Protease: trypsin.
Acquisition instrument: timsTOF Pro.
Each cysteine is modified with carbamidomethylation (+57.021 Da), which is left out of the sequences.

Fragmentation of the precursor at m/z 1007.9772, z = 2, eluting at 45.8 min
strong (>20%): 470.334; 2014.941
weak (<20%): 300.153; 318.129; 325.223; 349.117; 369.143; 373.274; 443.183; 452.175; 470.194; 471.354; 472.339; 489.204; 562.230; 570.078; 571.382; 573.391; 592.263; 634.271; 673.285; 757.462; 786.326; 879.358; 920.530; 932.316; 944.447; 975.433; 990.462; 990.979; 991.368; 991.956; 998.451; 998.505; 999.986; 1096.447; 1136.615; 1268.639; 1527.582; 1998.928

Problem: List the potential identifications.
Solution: STESTQNMESYWTPILK
Reliability: 0.99

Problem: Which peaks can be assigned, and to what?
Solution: 318.129 (b3), 373.274 (y3), 470.334 (y4), 571.382 (y5), 634.271 (b6), 757.462 (y6), 879.358 (b8), 920.530 (y7), 991.368 (b9-NH3), 1136.615 (y9), 1527.582 (b13-H2O), 2014.941 (parent)